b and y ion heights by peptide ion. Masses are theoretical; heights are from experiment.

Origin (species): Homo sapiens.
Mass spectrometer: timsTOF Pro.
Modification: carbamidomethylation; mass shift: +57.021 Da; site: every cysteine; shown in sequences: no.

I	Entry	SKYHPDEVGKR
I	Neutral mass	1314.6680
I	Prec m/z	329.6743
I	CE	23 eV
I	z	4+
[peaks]
360.235	362 y3;
400.717	999 y7 2+;
459.304	190 y4;
588.346	775 y5;
703.373	758 y6;
800.426	775 y7

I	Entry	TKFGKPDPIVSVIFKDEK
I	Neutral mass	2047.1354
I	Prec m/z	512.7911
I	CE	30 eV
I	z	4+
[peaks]
230.150	226 b2;
276.155	424 y2;
330.197	104 b6 2+;
333.676	999 y5 2+;
377.218	113 b3;
387.711	773 b7 2+;
390.219	217 y6 2+;
391.182	707 y3;
434.240	396 b4;
436.237	848 b8 2+;
483.269	509 y8 2+;
492.779	490 b9 2+;
519.277	820 y4;
562.335	452 b5;
585.830	113 b11 2+;
637.871	509 y11 2+;
666.346	631 y5;
774.414	122 b7;
779.430	631 y6;
836.469	754 y15 2+;
871.467	565 b8;
878.498	537 y7;
965.530	339 y8;
984.551	104 b9;
1064.599	226 y9;
1083.620	405 b10

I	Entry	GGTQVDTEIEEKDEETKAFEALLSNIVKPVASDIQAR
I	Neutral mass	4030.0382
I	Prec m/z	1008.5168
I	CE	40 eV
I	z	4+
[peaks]
344.156	557 b4;
443.225	622 b5;
487.299	999 y4;
558.252	344 b6;
659.299	393 b7;
689.358	377 y6;
788.342	197 b8;
862.507	655 y16 2+;
956.516	672 y9;
1183.679	639 y11;
1538.272	606 b28 2+

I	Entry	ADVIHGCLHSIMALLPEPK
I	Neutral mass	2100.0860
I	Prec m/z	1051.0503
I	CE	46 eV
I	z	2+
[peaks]
244.166	793 y2;
286.140	309 b3;
470.261	411 y4;
536.283	999 b5;
583.345	617 y5;
696.429	411 y6;
753.335	896 b7;
866.419	911 b8;
898.507	338 y8

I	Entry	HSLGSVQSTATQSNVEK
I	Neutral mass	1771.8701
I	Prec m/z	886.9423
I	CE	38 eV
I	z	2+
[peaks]
276.155	390 y2;
338.182	172 b3;
375.224	656 y3;
581.304	999 b6;
805.405	172 y7;
876.442	328 y8;
897.442	328 b9;
1064.522	484 y10

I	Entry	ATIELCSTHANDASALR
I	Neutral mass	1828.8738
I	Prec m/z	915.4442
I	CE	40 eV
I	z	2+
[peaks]
288.203	999 y2;
359.240	409 y3;
415.219	647 b4;
446.272	599 y4;
517.309	638 y5;
528.303	619 b5;
632.336	533 y6;
688.333	95 b6;
746.379	485 y7;
775.365	257 b7;
817.416	676 y8;
876.413	447 b8;
954.475	124 y9;
1013.472	323 b9;
1055.523	390 y10;
1084.509	228 b10;
1142.555	476 y11;
1198.552	200 b11;
1302.586	314 y12;
1313.579	209 b12;
1384.616	200 b13;
1544.712	105 y14

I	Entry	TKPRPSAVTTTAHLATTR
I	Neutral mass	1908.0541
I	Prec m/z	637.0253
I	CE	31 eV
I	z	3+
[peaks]
385.219	968 y7 2+;
448.251	905 y4;
486.267	531 y9 2+;
536.791	999 y10 2+;
561.336	531 y5;
698.394	765 y6;
713.886	718 y14 2+;
738.426	172 b7;
1072.575	156 y10;
1211.674	187 b12